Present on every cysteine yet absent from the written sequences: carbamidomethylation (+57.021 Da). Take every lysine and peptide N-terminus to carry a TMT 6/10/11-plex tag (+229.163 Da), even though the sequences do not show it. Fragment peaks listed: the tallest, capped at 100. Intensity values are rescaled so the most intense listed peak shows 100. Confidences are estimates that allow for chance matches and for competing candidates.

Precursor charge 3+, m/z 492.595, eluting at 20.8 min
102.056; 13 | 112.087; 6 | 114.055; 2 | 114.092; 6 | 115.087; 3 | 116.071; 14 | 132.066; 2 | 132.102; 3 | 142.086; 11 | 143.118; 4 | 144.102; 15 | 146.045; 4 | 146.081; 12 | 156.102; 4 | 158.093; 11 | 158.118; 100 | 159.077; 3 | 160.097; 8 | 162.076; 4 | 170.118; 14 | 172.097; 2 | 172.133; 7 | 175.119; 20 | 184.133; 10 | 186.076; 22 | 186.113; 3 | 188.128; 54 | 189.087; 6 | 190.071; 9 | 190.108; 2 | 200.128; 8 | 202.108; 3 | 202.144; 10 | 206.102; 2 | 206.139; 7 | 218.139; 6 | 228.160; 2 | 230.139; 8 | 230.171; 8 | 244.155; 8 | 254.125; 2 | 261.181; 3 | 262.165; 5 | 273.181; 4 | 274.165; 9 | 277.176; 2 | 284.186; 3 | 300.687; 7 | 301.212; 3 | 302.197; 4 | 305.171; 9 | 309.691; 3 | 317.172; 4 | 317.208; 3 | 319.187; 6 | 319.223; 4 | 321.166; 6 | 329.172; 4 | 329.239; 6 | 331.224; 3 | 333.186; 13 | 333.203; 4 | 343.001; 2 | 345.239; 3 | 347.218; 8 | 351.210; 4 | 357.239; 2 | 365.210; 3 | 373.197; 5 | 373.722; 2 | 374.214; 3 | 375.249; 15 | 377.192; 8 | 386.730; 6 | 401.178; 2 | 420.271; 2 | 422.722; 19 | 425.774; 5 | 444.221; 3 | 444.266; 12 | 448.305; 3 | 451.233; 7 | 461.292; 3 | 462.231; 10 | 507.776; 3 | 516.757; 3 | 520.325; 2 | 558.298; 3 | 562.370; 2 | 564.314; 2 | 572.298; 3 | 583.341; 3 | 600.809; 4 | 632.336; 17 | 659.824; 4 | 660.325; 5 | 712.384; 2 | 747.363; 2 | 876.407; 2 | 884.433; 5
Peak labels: 175.119 is y(1) | 333.186 is y(3) | 462.231 is y(4) | 632.336 is y(6) | 747.363 is y(7) | 876.407 is y(8) | 516.757 is y(9)++ | 329.239 is b(1) | 444.266 is b(2) | 300.687 is b(3)++ | 365.210 is b(4)++ | 422.722 is b(5)++ | 451.233 is b(6)++ | 507.776 is b(7)++ | 572.298 is b(8)++ | 600.809 is b(9)++ | 158.093 is y(1)-NH3 | 444.221 is y(4)-H2O | 583.341 is b(3)-NH3 | 712.384 is b(4)-NH3 | 884.433 is b(6)-NH3 | 401.178 is internal DRE | 102.056 is imm E | 112.087 is imm R-NH3 | 230.171 is intact tag
Peptide call: VDREDGIEGTR, probability 0.99
Modified residues: only the fixed ones
Monoisotopic mass: 1474.7579 Da
Explained intensity: 25%
Bonds covered: 10 of 10
Protein's organism: Mus musculus
Neutral mass: 1474.763 Da

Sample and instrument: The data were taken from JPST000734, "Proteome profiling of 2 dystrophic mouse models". Source species: Mus musculus. Sample conditions: strain: C57BL/6 background; material: tibialis anterior muscle; health: mixed: healthy and Duchenne muscular dystrophy models; time: 16 weeks of age; multiplexed genotypes: wild type, mdx, mdx52 (3 mice each); fraction: IEF fraction 33. The sample was digested using trypsin. The instrument was Q Exactive, and the fragmentation method was HCD.